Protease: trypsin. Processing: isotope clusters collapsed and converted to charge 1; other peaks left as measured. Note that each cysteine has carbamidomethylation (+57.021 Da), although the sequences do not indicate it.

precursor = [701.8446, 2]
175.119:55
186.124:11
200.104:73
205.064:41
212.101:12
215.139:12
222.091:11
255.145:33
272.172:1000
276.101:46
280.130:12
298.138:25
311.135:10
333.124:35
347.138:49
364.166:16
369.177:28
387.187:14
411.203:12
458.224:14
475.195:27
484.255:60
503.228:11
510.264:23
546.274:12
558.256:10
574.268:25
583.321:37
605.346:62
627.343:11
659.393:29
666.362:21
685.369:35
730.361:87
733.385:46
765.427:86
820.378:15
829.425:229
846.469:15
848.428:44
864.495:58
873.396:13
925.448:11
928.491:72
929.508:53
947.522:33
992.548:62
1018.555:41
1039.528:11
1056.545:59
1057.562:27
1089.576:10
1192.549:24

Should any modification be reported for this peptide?
Yes. Modification(s): oxidation on M4 and oxidation on M8.

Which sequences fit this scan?
1. AAGM[Oxidation]QVVM[Oxidation]VPDPR (confidence 0.99)

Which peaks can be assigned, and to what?
175.119: y1
272.172: y2
484.255: y4
583.321: y5
730.361: y6
829.425: y7
928.491: y8
1056.545: y9
200.104: b3
347.138: b4
475.195: b5
574.268: b6
820.378: b8
255.145: y2-NH3
666.362: y6-CH4SO
765.427: y7-CH4SO
864.495: y8-CH4SO
992.548: y9-CH4SO
1039.528: y9-NH3
510.264: b6-CH4SO
546.274: a6
205.064: int(GM[Oxidation])
276.101: int(M[Oxidation]Q)
333.124: int(GM[Oxidation]Q)